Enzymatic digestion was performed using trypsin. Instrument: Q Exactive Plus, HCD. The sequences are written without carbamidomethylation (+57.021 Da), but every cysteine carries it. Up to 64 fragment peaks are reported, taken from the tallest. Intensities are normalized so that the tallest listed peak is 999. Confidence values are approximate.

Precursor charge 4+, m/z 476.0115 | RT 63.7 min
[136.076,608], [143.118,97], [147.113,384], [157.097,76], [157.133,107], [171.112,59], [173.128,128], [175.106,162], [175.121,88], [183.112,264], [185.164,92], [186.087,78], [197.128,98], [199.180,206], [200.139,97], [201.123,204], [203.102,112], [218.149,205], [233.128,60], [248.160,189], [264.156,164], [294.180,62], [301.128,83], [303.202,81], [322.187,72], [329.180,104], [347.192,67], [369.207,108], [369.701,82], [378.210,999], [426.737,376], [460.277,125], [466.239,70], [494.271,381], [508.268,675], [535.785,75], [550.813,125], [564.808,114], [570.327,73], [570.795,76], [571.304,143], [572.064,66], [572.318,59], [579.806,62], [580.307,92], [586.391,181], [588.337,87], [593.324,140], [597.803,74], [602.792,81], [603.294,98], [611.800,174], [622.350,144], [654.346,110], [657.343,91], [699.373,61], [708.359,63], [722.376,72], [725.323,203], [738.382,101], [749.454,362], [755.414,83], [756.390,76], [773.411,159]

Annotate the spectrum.
147.113 -> y1 +K, 218.149 -> y2 +A, 347.192 -> y3 +E, 460.277 -> y4 +I, 588.337 -> y5 +Q, 773.411 -> y7 +GQ, 264.156 -> b4 2+, 755.414 -> b6 +LD, 378.210 -> b6 2+, 426.737 -> b7 2+ +P, 508.268 -> b8 2+ +Y, 564.808 -> b9 2+ +I, 593.324 -> b10 2+ +G, 200.139 -> y2-H2O, 201.123 -> y2-NH3, 329.180 -> y3-H2O, 570.327 -> y5-H2O, 571.304 -> y5-NH3, 756.390 -> y7-NH3, 738.382 -> b6-NH3, 369.207 -> b6-H2O 2+, 369.701 -> b6-NH3 2+, 143.118 -> internal IG-CO, 171.112 -> internal IG, 186.087 -> internal GQ, 136.076 -> Y immonium

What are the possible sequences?
RVRDLDPYIGQQIEAK
Estimated probability: 0.99
Close rivals: none

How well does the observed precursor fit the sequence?
Expected m/z 476.0114; deviation +0.1 ppm.

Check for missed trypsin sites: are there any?
The number of missed sites is 2: after R1 and R3.

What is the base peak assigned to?
The annotation at m/z 378.210 is b6 2+, which stands for the first 6 residues (RVRDLD), charge 2+.